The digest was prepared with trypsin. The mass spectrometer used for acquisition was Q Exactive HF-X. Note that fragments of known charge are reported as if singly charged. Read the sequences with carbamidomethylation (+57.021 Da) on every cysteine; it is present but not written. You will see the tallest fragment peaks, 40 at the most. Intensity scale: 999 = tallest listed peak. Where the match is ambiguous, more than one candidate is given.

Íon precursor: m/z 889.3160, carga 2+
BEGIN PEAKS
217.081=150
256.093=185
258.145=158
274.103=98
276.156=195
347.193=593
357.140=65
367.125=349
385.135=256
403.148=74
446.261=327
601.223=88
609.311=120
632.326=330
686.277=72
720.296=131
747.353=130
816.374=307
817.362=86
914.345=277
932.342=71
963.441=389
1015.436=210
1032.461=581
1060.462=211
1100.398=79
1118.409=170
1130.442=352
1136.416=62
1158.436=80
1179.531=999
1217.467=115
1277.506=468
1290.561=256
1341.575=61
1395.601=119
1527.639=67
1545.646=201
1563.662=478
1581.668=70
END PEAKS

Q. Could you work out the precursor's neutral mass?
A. 1776.617 Da [(m/z − 1.00728) × 2].

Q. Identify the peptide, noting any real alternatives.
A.
1. EGSEFS(ph)FS(ph)DGEVAEK (0.99)

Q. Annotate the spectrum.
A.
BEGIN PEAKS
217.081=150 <internal-SE>
256.093=185 <b3-H2O>
258.145=158 <y2-H2O>
274.103=98 <b3>
276.156=195 <y2>
347.193=593 <y3>
357.140=65 <?>
367.125=349 <?>
385.135=256 <b4-H2O>
403.148=74 <b4>
446.261=327 <y4>
601.223=88 <?>
609.311=120 <?>
632.326=330 <y6>
686.277=72 <?>
720.296=131 <?>
747.353=130 <y7>
816.374=307 <y8-H3PO4>
817.362=86 <?>
914.345=277 <y8>
932.342=71 <?>
963.441=389 <y9-H3PO4>
1015.436=210 <?>
1032.461=581 <?>
1060.462=211 <?>
1100.398=79 <?>
1118.409=170 <?>
1130.442=352 <y10-H3PO4>
1136.416=62 <?>
1158.436=80 <?>
1179.531=999 <?>
1217.467=115 <?>
1277.506=468 <y11-H3PO4>
1290.561=256 <?>
1341.575=61 <?>
1395.601=119 <?>
1527.639=67 <?>
1545.646=201 <?>
1563.662=478 <?>
1581.668=70 <?>
END PEAKS

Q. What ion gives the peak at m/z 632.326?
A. m/z 632.326 = y6; the last 6 residues (GEVAEK), charge 1+.

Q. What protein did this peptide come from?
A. Serine/threonine-protein kinase RIO2 (RIOK2, Q9BVS4), residues 330 to 344.

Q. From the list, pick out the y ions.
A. y2, y3, y4, y6, y7 and y8.